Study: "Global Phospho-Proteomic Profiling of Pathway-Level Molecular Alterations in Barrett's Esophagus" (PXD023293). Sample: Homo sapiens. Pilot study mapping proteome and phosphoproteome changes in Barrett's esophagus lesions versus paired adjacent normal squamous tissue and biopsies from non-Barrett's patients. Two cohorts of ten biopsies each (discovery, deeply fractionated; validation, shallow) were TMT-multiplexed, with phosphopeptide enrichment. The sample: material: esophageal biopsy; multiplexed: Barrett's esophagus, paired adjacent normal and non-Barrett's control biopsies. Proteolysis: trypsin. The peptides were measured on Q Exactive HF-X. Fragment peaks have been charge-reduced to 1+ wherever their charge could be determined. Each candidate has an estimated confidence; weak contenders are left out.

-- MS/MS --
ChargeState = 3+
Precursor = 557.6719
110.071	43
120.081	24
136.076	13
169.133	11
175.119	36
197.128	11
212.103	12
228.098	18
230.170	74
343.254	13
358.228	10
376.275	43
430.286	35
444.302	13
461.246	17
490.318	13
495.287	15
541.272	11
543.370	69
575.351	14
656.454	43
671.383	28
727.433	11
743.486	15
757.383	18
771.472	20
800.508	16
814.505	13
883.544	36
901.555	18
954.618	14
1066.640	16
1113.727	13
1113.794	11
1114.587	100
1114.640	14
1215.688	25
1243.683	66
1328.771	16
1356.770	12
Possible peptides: {"[TMT6plex]-SILLSGTVLPSAQR": "high", "[TMT6plex]-SIILSGTVLPSAQR": "very low"}
The I/L forms fit the peaks equally well.
Elemental formula: C71[13C]4H132N19[15N]O22
Theoretical neutral mass: 1669.9930 Da
Intensity explained: 40%
Precursor neutral mass: 1669.994 Da
Stretches of unproven order: S1-I2, L9-P10, S11-Q13
Marked peaks, assuming the first:
175.119 y1
230.170 whole tag
430.286 b2
461.246 y4
541.272 y5-17
543.370 b3
656.454 b4
671.383 y6
743.486 b5
800.508 b6
883.544 b7-18
901.555 b7